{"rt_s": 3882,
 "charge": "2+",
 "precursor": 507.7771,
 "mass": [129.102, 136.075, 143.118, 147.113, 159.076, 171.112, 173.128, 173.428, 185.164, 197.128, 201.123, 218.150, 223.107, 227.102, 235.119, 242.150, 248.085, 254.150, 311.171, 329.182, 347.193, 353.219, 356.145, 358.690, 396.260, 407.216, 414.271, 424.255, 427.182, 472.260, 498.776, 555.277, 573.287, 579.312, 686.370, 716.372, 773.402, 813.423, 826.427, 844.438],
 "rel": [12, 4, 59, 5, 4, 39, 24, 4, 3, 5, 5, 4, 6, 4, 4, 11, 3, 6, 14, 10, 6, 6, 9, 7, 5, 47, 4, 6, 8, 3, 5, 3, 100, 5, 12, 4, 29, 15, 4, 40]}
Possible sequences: {"GLASIPEEAK": "secure, 99%"}
Modified residues: none
Elemental formula: C44H75N11O16
Precursor error: +0.3 ppm
Cleavages seen: 7 of 9
Measured neutral mass: 1013.540 Da
Order not shown by the fragments: G1-L2, P6-E7
What each peak is: y1 147.113, y2 218.150, y3 347.193, y5 573.287, y6 686.370, y7 773.402, y8 844.438, b2 171.112, b3 242.150, b4 329.182, y1-H2O 129.102, y2-NH3 201.123, y5-H2O 555.277, y8-H2O 826.427, b4-H2O 311.171, b5-H2O 424.255, a2 143.118, prec-H2O 2+ 498.776, int. AS 159.076, int. PE 227.102, int. PEE 356.145, int. PEEA 427.182

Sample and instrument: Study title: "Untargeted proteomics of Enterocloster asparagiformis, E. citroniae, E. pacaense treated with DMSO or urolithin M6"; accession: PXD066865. Experimental condition: material: cell lysate; treatment: vehicle (DMSO); time: 4 h. The proteins underwent trypsin digestion. The experiment used Orbitrap Fusion as its mass spectrometer.